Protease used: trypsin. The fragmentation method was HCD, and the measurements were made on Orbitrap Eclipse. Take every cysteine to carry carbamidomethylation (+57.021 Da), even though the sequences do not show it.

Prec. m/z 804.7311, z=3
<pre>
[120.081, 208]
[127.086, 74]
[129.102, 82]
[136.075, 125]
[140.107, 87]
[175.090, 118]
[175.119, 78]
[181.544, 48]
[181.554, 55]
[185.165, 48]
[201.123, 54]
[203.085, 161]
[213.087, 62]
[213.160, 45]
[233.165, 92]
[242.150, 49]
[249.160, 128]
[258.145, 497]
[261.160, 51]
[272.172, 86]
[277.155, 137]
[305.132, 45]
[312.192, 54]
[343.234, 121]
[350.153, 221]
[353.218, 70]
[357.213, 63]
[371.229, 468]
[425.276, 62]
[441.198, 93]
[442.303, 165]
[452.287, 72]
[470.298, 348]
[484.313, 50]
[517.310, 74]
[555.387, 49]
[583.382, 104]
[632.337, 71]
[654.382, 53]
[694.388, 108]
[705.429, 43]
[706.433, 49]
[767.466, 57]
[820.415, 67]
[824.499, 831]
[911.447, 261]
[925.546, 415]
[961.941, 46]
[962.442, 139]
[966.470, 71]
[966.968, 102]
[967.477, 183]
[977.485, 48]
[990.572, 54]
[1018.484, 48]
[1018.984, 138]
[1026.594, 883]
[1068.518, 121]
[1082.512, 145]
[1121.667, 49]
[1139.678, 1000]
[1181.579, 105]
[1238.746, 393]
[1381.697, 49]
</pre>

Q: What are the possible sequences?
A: AMFLQPDLDSLVDFSTN(+0.98)NQKK
Estimated confidence: probable, 95%

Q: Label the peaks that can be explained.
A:
- immonium F, 120.081
- y1-H2O, 129.102
- a2, 175.090
- b2, 203.085
- b3, 350.153
- y4, 517.310
- y5, 632.337
- y7, 820.415
- y16++, 911.447
- y17-H2O++, 966.470
- y17-NH3++, 966.968
- y8, 967.477
- y9, 1082.512
- y10, 1181.579
- y12, 1381.697

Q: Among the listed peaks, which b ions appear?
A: b2 and b3.